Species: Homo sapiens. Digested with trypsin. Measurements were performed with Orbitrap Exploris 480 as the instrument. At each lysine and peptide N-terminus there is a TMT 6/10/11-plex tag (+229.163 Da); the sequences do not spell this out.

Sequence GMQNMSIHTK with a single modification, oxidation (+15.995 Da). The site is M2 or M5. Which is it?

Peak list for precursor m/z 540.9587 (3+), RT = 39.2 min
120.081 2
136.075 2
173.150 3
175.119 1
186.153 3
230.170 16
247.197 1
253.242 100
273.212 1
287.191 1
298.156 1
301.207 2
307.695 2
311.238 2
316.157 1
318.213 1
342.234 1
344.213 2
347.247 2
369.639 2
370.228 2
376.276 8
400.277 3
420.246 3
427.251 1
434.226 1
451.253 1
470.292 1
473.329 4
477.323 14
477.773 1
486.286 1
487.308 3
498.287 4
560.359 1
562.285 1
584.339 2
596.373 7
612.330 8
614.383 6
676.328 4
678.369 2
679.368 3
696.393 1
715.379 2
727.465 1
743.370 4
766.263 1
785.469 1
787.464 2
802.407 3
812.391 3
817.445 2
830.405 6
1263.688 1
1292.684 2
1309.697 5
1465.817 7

Localized to M2: GM[+15.9949]QNMSIHTK. Judged by b(2) at 434.226, b(3) at 562.285 and b(4) at 676.328, the fit is to M2 and not to M5.

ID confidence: confident
Peak annotations: 230.17 [tag ion]; 287.19 [b(1)]; 307.70 [y(3)^2]; 370.23 [b(2)-CH4SO]; 376.28 [y(1)]; 434.23 [b(2)]; 477.32 [y(2)]; 498.29 [b(3)-CH4SO]; 562.29 [b(3)]; 596.37 [y(3)-H2O]; 612.33 [b(4)-CH4SO]; 614.38 [y(3)]; 676.33 [b(4)]; 727.47 [y(4)]; 743.37 [b(5)-CH4SO]; 830.41 [b(6)-CH4SO]